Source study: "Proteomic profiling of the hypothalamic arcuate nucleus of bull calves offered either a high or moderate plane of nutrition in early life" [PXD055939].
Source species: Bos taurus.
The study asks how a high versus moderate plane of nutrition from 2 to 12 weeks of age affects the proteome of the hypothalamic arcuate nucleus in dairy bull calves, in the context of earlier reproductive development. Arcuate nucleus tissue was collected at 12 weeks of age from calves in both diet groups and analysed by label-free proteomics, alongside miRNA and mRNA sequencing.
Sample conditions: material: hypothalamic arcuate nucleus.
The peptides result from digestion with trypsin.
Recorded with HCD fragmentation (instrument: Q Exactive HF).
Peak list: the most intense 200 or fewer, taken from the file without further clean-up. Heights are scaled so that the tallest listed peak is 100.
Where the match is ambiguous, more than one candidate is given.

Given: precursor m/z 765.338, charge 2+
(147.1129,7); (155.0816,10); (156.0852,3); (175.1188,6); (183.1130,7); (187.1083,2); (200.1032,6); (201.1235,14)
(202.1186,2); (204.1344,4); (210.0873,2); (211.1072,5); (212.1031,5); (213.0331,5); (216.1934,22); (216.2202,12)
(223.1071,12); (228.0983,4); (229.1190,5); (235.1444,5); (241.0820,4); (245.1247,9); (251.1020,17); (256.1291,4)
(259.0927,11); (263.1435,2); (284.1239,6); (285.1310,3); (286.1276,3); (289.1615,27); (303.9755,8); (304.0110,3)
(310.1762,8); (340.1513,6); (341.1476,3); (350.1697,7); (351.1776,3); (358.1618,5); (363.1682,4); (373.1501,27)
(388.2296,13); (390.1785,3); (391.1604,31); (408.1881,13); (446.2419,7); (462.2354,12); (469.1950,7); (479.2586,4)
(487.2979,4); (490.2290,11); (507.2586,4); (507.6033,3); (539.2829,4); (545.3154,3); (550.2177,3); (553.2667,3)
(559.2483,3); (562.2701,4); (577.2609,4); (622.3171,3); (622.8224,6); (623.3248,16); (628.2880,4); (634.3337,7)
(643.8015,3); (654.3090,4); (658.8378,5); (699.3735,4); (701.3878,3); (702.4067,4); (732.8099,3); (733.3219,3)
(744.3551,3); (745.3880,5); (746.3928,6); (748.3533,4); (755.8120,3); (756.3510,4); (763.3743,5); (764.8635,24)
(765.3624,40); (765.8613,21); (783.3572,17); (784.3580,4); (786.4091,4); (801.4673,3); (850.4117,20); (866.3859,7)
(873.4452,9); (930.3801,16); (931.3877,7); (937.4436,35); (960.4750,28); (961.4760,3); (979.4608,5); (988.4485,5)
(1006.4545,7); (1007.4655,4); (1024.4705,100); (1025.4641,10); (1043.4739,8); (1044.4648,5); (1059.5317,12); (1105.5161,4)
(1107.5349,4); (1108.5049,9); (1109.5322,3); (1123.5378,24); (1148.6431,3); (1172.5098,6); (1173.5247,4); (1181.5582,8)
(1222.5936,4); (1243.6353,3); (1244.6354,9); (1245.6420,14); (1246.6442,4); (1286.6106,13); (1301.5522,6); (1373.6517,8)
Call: EVEELM(+15.99)EDTQYK (0.90)
Molecular formula: C64H100N14O27S
Calculated monoisotopic mass: 1528.6603 Da
Intensity explained: 13%
Backbone bonds with an ion: 9 of 11
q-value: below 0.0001
Protein's organism: Bos taurus
Observed mass: 1528.661 Da
Annotated peaks:
147.1129  y1
310.1762  y2
539.2829  y4
654.3090  y5
783.3572  y6
930.3801  y7
1043.4739  y8
1172.5098  y9
1301.5522  y10
229.1190  b2
358.1618  b3
866.3859  y7-64
211.1072  b2-18
340.1513  b3-18
469.1950  b4-18
201.1235  a2
784.3580  y6 13C
931.3877  y7 13C